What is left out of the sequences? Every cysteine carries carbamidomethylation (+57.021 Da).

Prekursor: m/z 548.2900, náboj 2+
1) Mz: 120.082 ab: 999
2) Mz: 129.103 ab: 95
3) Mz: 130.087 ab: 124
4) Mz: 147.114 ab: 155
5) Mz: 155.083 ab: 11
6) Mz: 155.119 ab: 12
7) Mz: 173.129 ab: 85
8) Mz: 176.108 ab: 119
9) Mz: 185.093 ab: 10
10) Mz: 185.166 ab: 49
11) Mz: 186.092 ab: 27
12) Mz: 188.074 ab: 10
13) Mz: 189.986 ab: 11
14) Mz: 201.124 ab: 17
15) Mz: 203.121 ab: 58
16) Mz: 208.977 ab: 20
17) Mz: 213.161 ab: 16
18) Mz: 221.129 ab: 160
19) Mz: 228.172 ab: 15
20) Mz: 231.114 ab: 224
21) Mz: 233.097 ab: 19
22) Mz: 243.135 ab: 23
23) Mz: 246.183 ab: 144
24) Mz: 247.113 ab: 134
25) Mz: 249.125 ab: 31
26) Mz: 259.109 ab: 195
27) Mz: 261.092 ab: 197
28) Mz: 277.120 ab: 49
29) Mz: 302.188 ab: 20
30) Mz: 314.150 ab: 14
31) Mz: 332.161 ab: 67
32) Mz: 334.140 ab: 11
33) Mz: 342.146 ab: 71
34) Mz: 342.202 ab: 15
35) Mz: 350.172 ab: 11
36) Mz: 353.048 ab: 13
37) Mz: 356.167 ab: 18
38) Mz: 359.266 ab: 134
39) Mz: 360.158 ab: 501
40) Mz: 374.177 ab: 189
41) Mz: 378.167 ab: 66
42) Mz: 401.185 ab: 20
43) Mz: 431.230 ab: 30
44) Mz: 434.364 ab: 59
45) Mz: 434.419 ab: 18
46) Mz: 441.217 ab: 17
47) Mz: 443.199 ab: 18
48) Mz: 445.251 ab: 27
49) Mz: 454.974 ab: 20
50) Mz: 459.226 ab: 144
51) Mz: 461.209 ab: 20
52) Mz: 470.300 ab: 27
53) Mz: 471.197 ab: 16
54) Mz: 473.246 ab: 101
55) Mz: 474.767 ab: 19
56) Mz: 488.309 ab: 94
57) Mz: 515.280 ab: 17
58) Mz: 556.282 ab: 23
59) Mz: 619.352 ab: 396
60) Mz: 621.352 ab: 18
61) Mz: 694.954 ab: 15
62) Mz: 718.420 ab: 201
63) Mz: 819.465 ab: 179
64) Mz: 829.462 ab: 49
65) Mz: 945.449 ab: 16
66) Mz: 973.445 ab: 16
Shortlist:
- (ac)-SFTVMELVK, 90%
Mods: acetylation on the N-terminus
Calculated monoisotopic mass: 1094.5682 Da
Precursor mass error: -2.5 ppm
Intensity explained: 76%
Bond coverage: 7 of 8
From protein: Endoribonuclease LACTB2 (LACTB2, Q53H82)
Taxon: Homo sapiens
Precursor neutral mass: 1094.565 Da
Residues whose order the peaks leave open: S1-F2
Peak assignments: 147.114 (y1), 246.183 (y2), 359.266 (y3), 488.309 (y4), 619.352 (y5), 718.420 (y6), 819.465 (y7), 277.120 (b2), 378.167 (b3), 129.103 (y1-H2O), 130.087 (y1-NH3), 228.172 (y2-H2O), 470.300 (y4-H2O), 474.767 (y8-H2O++), 259.109 (b2-H2O), 360.158 (b3-H2O), 459.226 (b4-H2O), 249.125 (a2), 350.172 (a3), 173.129 (TV-CO internal), 185.166 (LV-CO internal), 201.124 (TV internal), 213.161 (LV internal), 233.097 (ME-CO internal), 243.135 (EL internal), 261.092 (ME internal), 342.202 (ELV internal), 356.167 (MEL-H2O internal), 374.177 (MEL internal), 461.209 (TVME internal), 473.246 (VMEL internal), 120.082 (Imm-F)

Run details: The sample originates from Homo sapiens. The enzyme used for digestion was trypsin. Ion dissociation was performed by HCD.